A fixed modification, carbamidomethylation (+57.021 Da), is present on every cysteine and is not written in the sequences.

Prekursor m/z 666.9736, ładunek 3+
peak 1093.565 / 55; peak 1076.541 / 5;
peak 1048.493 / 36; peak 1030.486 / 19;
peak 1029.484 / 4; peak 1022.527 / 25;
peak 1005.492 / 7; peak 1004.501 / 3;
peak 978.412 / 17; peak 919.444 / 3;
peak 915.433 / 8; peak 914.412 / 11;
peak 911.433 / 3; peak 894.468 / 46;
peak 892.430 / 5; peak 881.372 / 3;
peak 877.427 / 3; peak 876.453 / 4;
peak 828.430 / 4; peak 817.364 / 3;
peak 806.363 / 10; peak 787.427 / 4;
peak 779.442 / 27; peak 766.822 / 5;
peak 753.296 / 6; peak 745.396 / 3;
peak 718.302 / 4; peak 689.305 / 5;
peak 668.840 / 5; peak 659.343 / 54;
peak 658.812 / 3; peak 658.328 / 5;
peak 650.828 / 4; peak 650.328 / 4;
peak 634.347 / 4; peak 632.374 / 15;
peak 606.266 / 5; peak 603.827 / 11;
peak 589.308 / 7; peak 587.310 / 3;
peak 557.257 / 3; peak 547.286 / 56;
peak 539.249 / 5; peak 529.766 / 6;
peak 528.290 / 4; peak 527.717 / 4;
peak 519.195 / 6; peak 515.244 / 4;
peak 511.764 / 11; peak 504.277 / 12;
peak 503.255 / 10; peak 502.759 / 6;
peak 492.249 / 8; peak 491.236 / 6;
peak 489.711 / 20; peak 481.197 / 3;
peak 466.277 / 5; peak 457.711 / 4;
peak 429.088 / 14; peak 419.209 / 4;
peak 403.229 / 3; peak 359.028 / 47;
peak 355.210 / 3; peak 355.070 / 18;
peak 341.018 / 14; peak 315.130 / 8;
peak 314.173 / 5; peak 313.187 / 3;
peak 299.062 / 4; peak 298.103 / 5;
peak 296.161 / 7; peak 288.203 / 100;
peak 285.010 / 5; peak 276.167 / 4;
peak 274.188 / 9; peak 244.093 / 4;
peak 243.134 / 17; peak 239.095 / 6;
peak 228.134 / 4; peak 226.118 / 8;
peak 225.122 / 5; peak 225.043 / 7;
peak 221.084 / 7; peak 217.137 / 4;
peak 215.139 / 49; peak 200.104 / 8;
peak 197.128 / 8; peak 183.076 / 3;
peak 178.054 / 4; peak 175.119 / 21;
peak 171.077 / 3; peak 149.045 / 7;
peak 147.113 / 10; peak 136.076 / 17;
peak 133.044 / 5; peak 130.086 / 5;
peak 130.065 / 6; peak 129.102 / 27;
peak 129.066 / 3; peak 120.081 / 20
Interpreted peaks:
| m/z | ion |
|---|---|
| 175.119 | y1+ +R |
| 274.188 | y2+ +V |
| 491.236 | y4+ +GC |
| 606.266 | y5+ +D |
| 753.296 | y6+ +M[Oxidation] |
| 881.372 | y7+ +Q |
| 978.412 | y8+ +P |
| 489.711 | y8++ |
| 745.396 | b6+ |
| 689.305 | y6-CH4SO+ |
| 817.364 | y7-CH4SO+ |
| 914.412 | y8-CH4SO+ |
| 457.711 | y8-CH4SO++ |
| 481.197 | y8-NH3++ |
| 120.081 | imm(F) |
| 133.044 | imm(C(cam)) |
First choice: EKM[Oxidation]IVQFEPQM[Oxidation]DGCVR (0.90)
Monoisotopic mass: 1997.9009 Da | Error: -1.0 ppm | Explained intensity: 12% | Protein's organism: Dicentrarchus labrax | Neutral mass: 1997.899 Da | Residues the ladder does not order: E1-Q6, F7-E8, G13-C14

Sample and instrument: Species of origin: Dicentrarchus labrax. Conditions of this sample: material: blood serum. The sample was digested using trypsin. What were the spectra measured on? Orbitrap Exploris 480.